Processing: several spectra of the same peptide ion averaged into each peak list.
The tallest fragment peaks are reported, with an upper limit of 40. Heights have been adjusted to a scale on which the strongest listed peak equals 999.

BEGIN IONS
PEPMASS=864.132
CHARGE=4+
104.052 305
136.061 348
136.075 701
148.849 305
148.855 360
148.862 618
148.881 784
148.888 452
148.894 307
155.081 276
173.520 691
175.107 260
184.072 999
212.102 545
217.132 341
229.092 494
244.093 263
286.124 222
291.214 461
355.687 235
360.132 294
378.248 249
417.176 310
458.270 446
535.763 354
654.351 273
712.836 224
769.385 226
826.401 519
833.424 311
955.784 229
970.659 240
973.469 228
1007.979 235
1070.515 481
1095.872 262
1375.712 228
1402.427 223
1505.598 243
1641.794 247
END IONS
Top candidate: [iTRAQ4plex]-VVDFNNFNS[Phospho]NFINNMMEEPFGDEFSK[iTRAQ4plex], very likely
Mods: an iTRAQ 4-plex tag on the N-terminus, phosphorylation on S9 and an iTRAQ 4-plex tag on K26; Elemental formula: C145[13C]6H218N35[15N]2O50PS2; Calculated monoisotopic mass: 3452.4974 Da; Bond coverage: 9 of 25; Order not fixed by the main ion series: V1-D3, F4-N6, F7-E18, E23-F24
Fragment matches:
y1 291.214
y2 378.248
y4 654.351
y5 769.385
y6 826.401
y7 973.469
y8 1070.515
y8^2 535.763
b3 458.270
b6 833.424
b11-NH3 1505.598
int(NNM) 360.132
int(PFGD) 417.176
Imm-M 104.052

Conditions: Biological source: Plasmodium falciparum. Fragmentation technique: HCD.